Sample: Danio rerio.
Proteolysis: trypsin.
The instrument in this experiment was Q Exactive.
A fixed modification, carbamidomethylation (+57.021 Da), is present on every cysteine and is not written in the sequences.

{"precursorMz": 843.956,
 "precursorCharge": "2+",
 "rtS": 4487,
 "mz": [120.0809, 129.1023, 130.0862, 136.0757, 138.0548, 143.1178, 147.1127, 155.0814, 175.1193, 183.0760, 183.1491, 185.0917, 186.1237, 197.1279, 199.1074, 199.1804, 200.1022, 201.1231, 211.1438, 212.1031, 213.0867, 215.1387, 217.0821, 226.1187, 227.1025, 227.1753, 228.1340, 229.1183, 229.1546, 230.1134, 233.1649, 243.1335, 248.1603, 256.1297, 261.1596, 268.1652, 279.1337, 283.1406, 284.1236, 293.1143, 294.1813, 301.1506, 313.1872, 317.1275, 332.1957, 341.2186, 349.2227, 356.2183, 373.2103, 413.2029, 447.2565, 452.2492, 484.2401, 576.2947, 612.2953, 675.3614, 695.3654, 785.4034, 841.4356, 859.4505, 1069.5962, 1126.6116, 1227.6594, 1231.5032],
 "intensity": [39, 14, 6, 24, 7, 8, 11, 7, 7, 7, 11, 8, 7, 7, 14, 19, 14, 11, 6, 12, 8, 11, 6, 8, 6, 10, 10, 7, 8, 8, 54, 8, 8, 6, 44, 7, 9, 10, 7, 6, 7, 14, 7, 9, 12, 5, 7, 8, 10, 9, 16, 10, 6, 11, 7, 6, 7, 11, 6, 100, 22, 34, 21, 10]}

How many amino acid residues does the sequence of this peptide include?
Peptide length = 16 residues.

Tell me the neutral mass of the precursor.
The calculation (m/z − 1.00728) × 2 returns 1685.897 Da.

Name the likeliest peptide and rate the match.
#1 FIAQTGPIPSVEAQTK | 99%

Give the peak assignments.
mz,ion
120.0809,immonium F
129.1023,y1-H2O
130.0862,y1-NH3
147.1127,y1
155.0814,int GP
183.1491,int PI-CO
185.0917,int PS
200.1022,int AQ
201.1231,int VE-CO
211.1438,int PI
212.1031,int QT-H2O
229.1183,int VE
230.1134,int QT
233.1649,a2
248.1603,y2
256.1297,int TGP
261.1596,b2
268.1652,int GPI
283.1406,int AQT-H2O
301.1506,int AQT
313.1872,int IAQ
332.1957,b3
413.2029,int PSVE
447.2565,y4
484.2401,int PSVEA
576.2947,y5
612.2953,int PSVEAQ
675.3614,y6
841.4356,y8-H2O
859.4505,y8
1069.5962,y10
1126.6116,y11
1227.6594,y12

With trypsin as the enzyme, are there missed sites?
No missed sites.